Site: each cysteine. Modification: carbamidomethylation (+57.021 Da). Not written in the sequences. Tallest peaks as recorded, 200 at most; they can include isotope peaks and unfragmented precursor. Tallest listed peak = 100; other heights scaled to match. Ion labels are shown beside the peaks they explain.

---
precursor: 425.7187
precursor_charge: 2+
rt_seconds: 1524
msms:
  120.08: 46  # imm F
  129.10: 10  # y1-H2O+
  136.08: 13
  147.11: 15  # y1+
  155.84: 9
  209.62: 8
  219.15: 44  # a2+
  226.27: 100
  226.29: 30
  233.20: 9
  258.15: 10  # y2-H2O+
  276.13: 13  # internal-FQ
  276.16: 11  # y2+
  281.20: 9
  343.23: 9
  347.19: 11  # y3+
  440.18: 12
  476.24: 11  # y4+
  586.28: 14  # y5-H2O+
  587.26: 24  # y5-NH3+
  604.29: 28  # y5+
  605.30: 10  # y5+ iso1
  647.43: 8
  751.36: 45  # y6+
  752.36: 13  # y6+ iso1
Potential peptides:
1. VFQEAEK: 99%
Modified residues: none
Molecular formula: C38H59N9O13
Calculated monoisotopic mass: 849.4232 Da
Precursor mass error: -0.5 ppm
Explained intensity: 60%
Bond coverage: 6 of 6
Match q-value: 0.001
Protein's organism: Chlamydomonas reinhardtii
Observed mass: 849.423 Da
Order not fixed by the main ion series: none

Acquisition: Species in the dataset: Synechocystis sp. PCC 6803 and Chlamydomonas reinhardtii. Experimental condition: extract: co-immunoprecipitation eluate, in-gel trypsin digest. Peptides were produced with trypsin as the protease. Fragmentation = HCD.